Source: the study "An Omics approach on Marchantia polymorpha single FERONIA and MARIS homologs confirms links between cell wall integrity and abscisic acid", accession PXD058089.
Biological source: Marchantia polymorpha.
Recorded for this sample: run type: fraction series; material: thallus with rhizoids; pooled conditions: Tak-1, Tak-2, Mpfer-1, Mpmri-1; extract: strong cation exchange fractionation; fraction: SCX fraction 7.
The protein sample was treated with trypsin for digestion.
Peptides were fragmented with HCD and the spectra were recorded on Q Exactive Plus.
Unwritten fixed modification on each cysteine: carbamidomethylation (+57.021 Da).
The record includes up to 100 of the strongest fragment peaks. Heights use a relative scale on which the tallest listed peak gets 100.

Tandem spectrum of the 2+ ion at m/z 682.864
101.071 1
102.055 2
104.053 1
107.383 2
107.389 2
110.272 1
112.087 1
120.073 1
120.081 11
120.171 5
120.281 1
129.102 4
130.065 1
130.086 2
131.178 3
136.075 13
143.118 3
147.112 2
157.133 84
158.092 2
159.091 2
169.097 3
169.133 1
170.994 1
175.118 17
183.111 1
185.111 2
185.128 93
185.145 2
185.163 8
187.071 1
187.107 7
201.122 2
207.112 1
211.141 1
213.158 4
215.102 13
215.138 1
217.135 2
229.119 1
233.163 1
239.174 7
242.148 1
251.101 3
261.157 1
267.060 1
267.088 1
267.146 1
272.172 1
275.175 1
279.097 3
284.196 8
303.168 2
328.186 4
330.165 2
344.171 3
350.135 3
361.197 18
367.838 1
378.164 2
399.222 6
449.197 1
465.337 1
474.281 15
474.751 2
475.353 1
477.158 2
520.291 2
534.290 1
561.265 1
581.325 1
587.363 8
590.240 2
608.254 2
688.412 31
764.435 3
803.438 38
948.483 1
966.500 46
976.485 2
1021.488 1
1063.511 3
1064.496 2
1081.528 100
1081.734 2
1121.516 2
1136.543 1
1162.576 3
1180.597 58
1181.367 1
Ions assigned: 175.118 -> y1, 361.197 -> y2, 474.281 -> y3, 587.363 -> y4, 688.412 -> y5, 803.438 -> y6, 966.500 -> y7, 1081.528 -> y8, 1180.597 -> y9, 185.128 -> b2, 284.196 -> b3, 399.222 -> b4, 158.092 -> y1-NH3, 344.171 -> y2-NH3, 948.483 -> y7-H2O, 474.751 -> y7-H2O 2+, 1063.511 -> y8-H2O, 1064.496 -> y8-NH3, 1162.576 -> y9-H2O, 157.133 -> a2, 185.163 -> int(LV-CO), 187.107 -> int(VD-CO), 213.158 -> int(LV), 215.102 -> int(VD), 215.138 -> int(TL), 251.101 -> int(DY-CO), 279.097 -> int(DY), 328.186 -> int(LVD), 330.165 -> int(DTL), 378.164 -> int(VDY), 112.087 -> immonium R-NH3, 136.075 -> immonium Y, 159.091 -> immonium W
Candidates, best first:
1. ALVDYDTLLWR (0.99)
Modified residues: none
Chemical formula: C64H97N15O18
Explained intensity: 84%
Bond coverage: 9 of 10
Precursor neutral mass: 1363.713 Da